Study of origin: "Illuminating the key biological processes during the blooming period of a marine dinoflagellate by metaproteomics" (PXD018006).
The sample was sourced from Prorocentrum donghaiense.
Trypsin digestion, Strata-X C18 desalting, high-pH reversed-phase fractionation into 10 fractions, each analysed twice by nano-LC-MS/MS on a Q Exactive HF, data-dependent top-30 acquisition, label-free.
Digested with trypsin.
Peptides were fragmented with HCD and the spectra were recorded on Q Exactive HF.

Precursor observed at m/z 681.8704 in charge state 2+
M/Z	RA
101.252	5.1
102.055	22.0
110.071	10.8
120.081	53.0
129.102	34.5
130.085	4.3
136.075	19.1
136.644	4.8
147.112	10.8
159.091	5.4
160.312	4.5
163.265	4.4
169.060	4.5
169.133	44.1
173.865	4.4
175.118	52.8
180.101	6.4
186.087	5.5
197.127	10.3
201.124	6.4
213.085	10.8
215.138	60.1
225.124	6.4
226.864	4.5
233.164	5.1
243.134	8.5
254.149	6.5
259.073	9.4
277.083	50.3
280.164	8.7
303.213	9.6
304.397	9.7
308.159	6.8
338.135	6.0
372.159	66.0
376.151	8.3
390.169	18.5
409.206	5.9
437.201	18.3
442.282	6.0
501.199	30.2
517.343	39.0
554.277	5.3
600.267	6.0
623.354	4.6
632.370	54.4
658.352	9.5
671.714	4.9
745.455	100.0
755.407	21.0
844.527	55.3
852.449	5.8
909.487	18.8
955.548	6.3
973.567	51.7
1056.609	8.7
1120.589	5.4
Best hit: ELM[Oxidation]EVIDTLKR
Posterior probability: 0.99
Modifications: oxidation on M3; Intensity explained: 63%; Cleavages seen: 8 of 10; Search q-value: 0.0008
Matched peaks: a1+ 102.055; y1+ 175.118; a2+ 215.138; b2-H2O+ 225.124; b2+ 243.134; int M[Oxidation]E-H2O 259.073; int M[Oxidation]E 277.083; y2+ 303.213; b3-H2O+ 372.159; int M[Oxidation]EV 376.151; b3+ 390.169; b4-H2O+ 501.199; y4+ 517.343; b5-CH4SO+ 554.277; b5-H2O+ 600.267; y5+ 632.370; y6+ 745.455; y7+ 844.527; y8-H2O+ 955.548; y8+ 973.567; y9-CH4SO+ 1056.609; y9+ 1120.589